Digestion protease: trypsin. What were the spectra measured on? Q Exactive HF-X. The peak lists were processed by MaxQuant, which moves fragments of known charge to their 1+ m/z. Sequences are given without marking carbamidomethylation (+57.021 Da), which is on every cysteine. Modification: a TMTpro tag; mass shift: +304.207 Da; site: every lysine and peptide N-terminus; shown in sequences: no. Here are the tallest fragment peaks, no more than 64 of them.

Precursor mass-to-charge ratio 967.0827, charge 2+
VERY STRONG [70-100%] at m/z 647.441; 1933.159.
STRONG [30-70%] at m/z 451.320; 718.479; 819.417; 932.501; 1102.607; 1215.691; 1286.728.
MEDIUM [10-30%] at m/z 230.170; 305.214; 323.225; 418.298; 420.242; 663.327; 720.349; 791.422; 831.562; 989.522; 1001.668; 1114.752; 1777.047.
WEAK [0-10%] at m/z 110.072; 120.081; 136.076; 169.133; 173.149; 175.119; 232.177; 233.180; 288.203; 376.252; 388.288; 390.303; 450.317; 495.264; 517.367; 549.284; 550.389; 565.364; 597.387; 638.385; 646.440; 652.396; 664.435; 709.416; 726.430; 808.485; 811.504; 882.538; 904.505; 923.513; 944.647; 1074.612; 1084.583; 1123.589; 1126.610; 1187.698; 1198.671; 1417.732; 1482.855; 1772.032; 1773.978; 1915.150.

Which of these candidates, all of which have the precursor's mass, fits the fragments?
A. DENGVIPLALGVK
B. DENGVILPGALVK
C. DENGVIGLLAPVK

Answer: C, DENGVIGLLAPVK.

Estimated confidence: almost certain, 99%
Labelled peaks: 305.214 (intact tag) | 420.242 (b1) | 451.320 (y1) | 549.284 (b2) | 550.389 (y2) | 647.441 (y3) | 663.327 (b3) | 718.479 (y4) | 720.349 (b4) | 791.422 (a5) | 819.417 (b5) | 831.562 (y5) | 904.505 (a6) | 932.501 (b6) | 944.647 (y6) | 989.522 (b7) | 1001.668 (y7) | 1074.612 (a8) | 1102.607 (b8) | 1114.752 (y8) | 1187.698 (a9) | 1198.671 (b9-NH3) | 1215.691 (b9) | 1286.728 (b10) | 1482.855 (b12) | 1933.159 (parent)